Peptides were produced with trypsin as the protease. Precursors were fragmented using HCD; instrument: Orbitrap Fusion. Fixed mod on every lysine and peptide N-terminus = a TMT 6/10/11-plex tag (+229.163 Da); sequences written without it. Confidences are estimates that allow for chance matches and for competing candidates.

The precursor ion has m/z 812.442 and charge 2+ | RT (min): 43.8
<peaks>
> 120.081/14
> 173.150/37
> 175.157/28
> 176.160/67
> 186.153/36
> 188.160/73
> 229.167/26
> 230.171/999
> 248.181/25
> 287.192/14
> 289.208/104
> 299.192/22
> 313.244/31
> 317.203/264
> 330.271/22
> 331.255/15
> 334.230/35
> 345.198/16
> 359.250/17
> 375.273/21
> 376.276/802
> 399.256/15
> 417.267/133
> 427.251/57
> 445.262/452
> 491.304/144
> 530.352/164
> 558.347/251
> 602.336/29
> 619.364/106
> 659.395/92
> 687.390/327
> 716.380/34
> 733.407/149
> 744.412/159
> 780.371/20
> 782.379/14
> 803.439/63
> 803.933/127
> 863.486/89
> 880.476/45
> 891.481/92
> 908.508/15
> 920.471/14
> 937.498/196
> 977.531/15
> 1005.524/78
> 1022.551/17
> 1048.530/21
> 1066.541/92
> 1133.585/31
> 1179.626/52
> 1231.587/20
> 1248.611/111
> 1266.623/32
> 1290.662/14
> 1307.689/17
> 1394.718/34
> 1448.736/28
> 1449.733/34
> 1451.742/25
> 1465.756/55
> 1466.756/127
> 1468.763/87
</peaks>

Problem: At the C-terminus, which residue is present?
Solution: Residue: lysine (K).

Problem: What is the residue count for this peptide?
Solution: It contains 10 residues.

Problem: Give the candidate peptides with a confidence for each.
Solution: SQLEGFNQDK
Confidence in the match: 99%

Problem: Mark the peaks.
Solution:
120.081 → F immonium
230.171 → cleaved tag
289.208 → a1
317.203 → b1
359.250 → y1-NH3
376.276 → y1
417.267 → a2
427.251 → b2-H2O
445.262 → b2
491.304 → y2
530.352 → a3
558.347 → b3
602.336 → y3-NH3
619.364 → y3
659.395 → a4
687.390 → b4
716.380 → y4-NH3
733.407 → y4
744.412 → b5
803.439 → precursor-H2O²⁺
803.933 → precursor-NH3²⁺
863.486 → a6
880.476 → y5
891.481 → b6
920.471 → y6-NH3
937.498 → y6
977.531 → a7
1005.524 → b7
1048.530 → y7-H2O
1066.541 → y7
1133.585 → b8
1179.626 → y8
1231.587 → b9-NH3
1248.611 → b9
1290.662 → y9-NH3
1307.689 → y9

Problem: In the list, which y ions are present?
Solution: y1, y2, y3, y4, y5, y6, y7, y8 and y9.

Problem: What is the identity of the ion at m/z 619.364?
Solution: Assignment for m/z 619.364: y3, i.e. the last 3 residues (QDK), charge 1+.

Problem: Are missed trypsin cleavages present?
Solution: Zero.

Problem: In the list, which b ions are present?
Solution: b1, b2, b3, b4, b5, b6, b7, b8 and b9.